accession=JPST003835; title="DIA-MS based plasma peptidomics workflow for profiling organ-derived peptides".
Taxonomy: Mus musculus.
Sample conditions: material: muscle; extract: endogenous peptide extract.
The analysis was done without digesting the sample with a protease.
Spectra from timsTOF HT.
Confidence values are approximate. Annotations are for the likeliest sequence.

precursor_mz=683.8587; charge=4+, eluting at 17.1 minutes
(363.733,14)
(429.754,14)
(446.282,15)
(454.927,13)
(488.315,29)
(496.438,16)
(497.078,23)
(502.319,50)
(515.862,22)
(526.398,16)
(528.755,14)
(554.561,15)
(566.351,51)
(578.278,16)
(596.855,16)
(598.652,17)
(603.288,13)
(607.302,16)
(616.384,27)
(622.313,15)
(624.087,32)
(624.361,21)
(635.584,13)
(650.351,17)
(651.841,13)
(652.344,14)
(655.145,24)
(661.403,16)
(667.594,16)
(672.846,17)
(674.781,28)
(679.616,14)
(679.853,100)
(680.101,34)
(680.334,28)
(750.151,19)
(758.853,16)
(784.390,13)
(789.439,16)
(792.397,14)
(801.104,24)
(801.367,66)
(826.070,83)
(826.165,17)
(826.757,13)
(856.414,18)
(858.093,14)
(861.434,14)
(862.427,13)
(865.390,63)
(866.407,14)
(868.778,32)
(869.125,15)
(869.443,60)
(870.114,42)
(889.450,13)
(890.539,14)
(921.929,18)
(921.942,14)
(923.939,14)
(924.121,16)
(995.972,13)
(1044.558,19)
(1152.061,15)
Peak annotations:
y9++	528.755
y10++	578.278
y14++	801.367
y15++	865.390
y16++	921.942
y20+++	792.397
y21+++	826.070
y22+++	868.778
b7	890.539
b8++	502.319
b9++	566.351
b13++	789.439
b6-NH3++	363.733
Possible sequences:
  KKTKEKFLQSEETVRESFSMGSR (0.90)
Elemental formula: C117H194N34O39S; Calculated monoisotopic mass: 2731.3963 Da; Error: +3.4 ppm; Share of listed intensity explained: 30%; Backbone bonds with an ion: 8 of 22; Protein: Seminal vesicle secretory protein 4 (Svs4, P18419); Measured neutral mass: 2731.406 Da; Order taken from the database: K4-F7, S10-T13, R15-R23